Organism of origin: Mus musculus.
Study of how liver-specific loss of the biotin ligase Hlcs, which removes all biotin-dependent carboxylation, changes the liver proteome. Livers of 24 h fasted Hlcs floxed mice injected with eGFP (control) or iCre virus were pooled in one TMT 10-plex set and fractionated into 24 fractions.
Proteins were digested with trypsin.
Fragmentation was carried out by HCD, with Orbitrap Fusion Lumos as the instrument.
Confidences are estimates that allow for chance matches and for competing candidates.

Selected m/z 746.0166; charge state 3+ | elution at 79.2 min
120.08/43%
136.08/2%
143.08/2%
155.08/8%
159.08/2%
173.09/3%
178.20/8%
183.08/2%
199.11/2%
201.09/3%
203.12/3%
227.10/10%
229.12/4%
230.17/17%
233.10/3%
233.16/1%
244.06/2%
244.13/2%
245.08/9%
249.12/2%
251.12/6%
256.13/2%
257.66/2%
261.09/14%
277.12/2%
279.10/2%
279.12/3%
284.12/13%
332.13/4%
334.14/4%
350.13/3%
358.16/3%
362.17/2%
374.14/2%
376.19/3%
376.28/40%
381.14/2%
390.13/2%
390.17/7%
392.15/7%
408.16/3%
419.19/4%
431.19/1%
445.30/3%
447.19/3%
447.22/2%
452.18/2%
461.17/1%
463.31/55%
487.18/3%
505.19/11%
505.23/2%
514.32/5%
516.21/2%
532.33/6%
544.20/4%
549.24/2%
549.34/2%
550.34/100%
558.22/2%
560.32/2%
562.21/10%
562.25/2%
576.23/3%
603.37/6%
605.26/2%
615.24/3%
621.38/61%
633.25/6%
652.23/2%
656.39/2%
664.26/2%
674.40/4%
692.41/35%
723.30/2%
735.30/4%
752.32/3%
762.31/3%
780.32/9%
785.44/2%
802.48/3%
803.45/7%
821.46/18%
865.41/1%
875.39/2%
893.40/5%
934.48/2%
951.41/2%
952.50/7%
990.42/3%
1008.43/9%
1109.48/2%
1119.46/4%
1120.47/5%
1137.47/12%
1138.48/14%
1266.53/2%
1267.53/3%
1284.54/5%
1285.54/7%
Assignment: GPEYDAFLDEFMEAASSK[+229.1629] [confident, 99%]
Mods: a TMT 6/10/11-plex tag on K18 | Molecular formula: C97[13C]4H147N20[15N]O34S | Theoretical neutral mass: 2235.0245 Da | Matched intensity: 92% | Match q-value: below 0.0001 | Neutral mass: 2235.028 Da | Residues the ladder does not order: G1-P2
Interpreted peaks:
376.28  y1
463.31  y2
550.34  y3
621.38  y4
692.41  y5
821.46  y6
952.50  y7
155.08  b2
284.12  b3
447.19  b4
562.21  b5
633.25  b6
780.32  b7
893.40  b8
1008.43  b9
1137.47  b10
1284.54  b11
445.30  y2-H2O
532.33  y3-H2O
603.37  y4-H2O
674.40  y5-H2O
803.45  y6-H2O
934.48  y7-H2O
544.20  b5-H2O
615.24  b6-H2O
762.31  b7-H2O
875.39  b8-H2O
990.42  b9-H2O
1119.46  b10-H2O
1266.53  b11-H2O
256.13  a3
419.19  a4
605.26  a6
752.32  a7
865.41  a8
1109.48  a10
143.08  int. AA
159.08  int. AS
173.09  int. EA-CO
183.08  int. EA-H2O
199.11  int. PE-CO
201.09  int. EA
227.10  int. PE
229.12  int. LD
233.10  int. ME-CO
245.08  int. DE
249.12  int. EF-CO
251.12  int. FM-CO
261.09  int. ME
277.12  int. EF
279.10  int. YD
279.12  int. FM
332.13  int. MEA
334.14  int. DAF
350.13  int. YDA
358.16  int. LDE
374.14  int. DEF-H2O
376.19  int. FLD
390.17  int. PEY
392.15  int. DEF
408.16  int. EFM
447.22  int. DAFL
505.19  int. PEYD
505.23  int. FLDE
576.23  int. PEYDA
723.30  int. PEYDAF
120.08  F immonium
136.08  Y immonium
230.17  cleaved tag
1120.47  b10-H2O isotope
1138.48  b10 isotope
1267.53  b11-H2O isotope
1285.54  b11 isotope